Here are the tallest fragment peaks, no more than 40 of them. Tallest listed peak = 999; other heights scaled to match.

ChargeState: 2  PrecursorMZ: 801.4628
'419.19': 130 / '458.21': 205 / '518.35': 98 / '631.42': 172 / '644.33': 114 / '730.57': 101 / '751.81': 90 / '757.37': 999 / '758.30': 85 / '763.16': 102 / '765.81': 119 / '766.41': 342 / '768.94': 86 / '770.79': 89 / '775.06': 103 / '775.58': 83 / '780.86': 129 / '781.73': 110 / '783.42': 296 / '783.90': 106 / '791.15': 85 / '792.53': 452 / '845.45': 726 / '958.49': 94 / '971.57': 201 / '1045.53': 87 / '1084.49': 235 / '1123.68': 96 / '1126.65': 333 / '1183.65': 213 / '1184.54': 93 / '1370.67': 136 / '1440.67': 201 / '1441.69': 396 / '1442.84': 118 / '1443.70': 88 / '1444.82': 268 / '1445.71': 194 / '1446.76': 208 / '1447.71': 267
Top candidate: [TMTpro]-NVIVDLSVPEGR (almost certain)
Mods: a TMTpro tag on the N-terminus
Formula: C64[13C]7H121N17[15N]2O22
Error: +0.1 ppm
Explained intensity: 56%
Backbone bonds with an ion: 9 of 11
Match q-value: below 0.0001
Neutral mass: 1600.911 Da
What each peak is: 419.19 b(1) | 458.21 y(4) | 518.35 b(2) | 631.42 b(3) | 644.33 y(6) | 730.57 b(4) | 757.37 y(7) | 758.30 y(7) 13C | 792.53 precursor-H2O^2 | 845.45 b(5) | 958.49 b(6) | 971.57 y(9) | 1045.53 b(7) | 1084.49 y(10) | 1126.65 b(8)-H2O | 1183.65 y(11) | 1184.54 y(11) 13C | 1370.67 b(10)

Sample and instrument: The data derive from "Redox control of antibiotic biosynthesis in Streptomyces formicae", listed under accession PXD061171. The origin of the sample is Streptomyces formicae. Experimental condition: material: whole-cell biomass; medium: SFM agar; time: 5 days growth. The proteins had been digested by trypsin. Spectra from Orbitrap Eclipse, fragmentation method CID. MS2 resolution: low (0.5 m/z tolerance).